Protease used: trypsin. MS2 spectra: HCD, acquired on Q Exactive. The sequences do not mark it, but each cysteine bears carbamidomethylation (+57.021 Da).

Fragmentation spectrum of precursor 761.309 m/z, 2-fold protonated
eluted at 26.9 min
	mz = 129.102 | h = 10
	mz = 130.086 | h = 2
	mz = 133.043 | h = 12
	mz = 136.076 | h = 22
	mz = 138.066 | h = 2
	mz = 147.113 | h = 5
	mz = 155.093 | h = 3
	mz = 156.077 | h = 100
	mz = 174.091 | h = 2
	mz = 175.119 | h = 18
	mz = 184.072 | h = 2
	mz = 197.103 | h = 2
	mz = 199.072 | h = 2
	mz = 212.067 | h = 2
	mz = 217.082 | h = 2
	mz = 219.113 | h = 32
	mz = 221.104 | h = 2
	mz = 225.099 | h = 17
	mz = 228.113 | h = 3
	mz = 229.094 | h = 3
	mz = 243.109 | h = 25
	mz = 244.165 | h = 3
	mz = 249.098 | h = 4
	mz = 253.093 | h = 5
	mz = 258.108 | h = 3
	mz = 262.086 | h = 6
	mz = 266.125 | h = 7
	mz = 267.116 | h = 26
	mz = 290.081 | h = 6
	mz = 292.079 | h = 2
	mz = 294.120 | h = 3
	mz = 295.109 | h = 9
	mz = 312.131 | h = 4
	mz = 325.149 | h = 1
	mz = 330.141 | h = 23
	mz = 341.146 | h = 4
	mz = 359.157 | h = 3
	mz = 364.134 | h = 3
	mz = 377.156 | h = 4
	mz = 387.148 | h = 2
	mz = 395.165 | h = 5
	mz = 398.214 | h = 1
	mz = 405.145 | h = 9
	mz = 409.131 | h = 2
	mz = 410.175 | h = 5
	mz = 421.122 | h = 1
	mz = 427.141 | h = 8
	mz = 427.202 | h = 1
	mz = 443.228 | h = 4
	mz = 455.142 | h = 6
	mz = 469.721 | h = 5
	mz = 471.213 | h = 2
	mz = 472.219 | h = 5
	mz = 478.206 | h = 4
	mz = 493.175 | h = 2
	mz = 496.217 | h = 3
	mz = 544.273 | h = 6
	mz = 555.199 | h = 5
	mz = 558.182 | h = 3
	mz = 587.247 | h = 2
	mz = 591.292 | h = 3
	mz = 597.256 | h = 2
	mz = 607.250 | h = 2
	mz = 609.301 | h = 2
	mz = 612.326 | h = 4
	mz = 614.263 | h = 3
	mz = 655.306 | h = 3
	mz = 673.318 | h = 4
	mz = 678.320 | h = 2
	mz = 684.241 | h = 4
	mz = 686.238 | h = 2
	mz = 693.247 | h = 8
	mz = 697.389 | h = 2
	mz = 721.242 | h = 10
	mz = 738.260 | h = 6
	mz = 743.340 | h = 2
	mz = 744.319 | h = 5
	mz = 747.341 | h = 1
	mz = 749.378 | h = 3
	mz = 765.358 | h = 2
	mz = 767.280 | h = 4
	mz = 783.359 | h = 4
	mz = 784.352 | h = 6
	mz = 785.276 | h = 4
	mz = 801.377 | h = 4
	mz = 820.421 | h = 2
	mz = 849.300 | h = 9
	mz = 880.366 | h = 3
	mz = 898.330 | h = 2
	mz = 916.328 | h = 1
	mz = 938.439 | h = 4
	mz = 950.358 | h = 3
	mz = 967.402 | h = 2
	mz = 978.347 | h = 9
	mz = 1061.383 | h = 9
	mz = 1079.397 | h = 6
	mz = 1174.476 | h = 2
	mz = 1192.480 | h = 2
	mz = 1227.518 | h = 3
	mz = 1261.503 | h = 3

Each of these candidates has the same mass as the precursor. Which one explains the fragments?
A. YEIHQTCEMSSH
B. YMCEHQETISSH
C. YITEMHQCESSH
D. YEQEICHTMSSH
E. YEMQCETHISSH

B: YMCEHQETISSH. Ion types: b and y; matched: 4 for A, 18 for B, 4 for C, 4 for D and 6 for E.

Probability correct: 99%
Peak annotations: 156.077 y1, 267.116 a2, 243.109 y2, 330.141 y3, 136.076 imm. Y, 225.099 y2-H2O, 133.043 imm. C(cam), 721.242 b5, 295.109 b2, 978.347 b7, 1061.383 b8-H2O, 849.300 b6, 427.141 a3, 693.247 a5, 266.125 HQ internal, 455.142 b3, 784.352 y7-NH3, 1079.397 b8, 544.273 y5, 262.086 CE-CO internal, 290.081 CE internal, 395.165 EHQ internal, 469.721 y8++, 555.199 CEHQ internal, 341.146 QET-H2O internal, 377.156 EHQ-H2O internal, 312.131 y3-H2O, 673.318 y6, 801.377 y7, 938.439 y8, 783.359 y7-H2O, 443.228 y4, 655.306 y6-H2O, 496.217 HQET internal, 614.263 y10++, 359.157 QET internal, 1227.518 y10, 1261.503 b10-H2O, 558.182 MCEH internal, 258.108 QE internal, 292.079 MC internal, 1174.476 b9-H2O, 1192.480 b9, 138.066 y1-H2O, 421.122 MCE internal